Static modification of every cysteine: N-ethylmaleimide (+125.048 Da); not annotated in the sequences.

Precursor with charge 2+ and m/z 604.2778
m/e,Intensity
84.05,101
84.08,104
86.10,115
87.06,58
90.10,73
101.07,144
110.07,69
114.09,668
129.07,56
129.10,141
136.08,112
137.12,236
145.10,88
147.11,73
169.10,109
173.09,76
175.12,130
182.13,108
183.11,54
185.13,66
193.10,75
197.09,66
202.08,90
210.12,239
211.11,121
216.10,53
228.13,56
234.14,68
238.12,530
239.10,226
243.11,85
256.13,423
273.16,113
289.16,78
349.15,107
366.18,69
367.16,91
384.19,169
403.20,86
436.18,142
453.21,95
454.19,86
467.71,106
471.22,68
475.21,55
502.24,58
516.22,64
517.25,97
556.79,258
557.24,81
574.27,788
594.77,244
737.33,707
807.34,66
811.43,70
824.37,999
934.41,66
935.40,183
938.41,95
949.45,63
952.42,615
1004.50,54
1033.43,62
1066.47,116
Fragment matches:
824.37,y7
574.27,y5
737.33,y6
114.09,a1
952.42,y8
238.12,b2-H2O
256.13,b2
239.10,b2-NH3
935.40,y8-NH3
384.19,b3
101.07,imm Q
436.18,internal-QSYG
175.12,y1
1066.47,y9
136.08,imm Y
467.71,y8-H2O++
84.05,imm Q-NH3
517.25,y4
453.21,b4-H2O
367.16,b3-NH3
454.19,b4-NH3
403.20,y3
243.11,internal-NQ
557.24,y5-NH3
289.16,y2
366.18,b3-H2O
471.22,b4
934.41,y8-H2O
807.34,y7-NH3
1033.43,b9
87.06,imm N
228.13,a2
216.10,internal-QS
Interpretation: [Acetyl]-VNQSYGNNNR, probability 0.60 or none of these, probability 0.40

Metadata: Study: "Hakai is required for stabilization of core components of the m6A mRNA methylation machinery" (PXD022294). Source species: Drosophila melanogaster. Recorded for this sample: strain: S2R+; material: cells; silac mix: Hakai knockdown (heavy) vs lacZ control knockdown (light), forward. Peptides were generated by digestion with trypsin. Measured on Q Exactive Plus (HCD).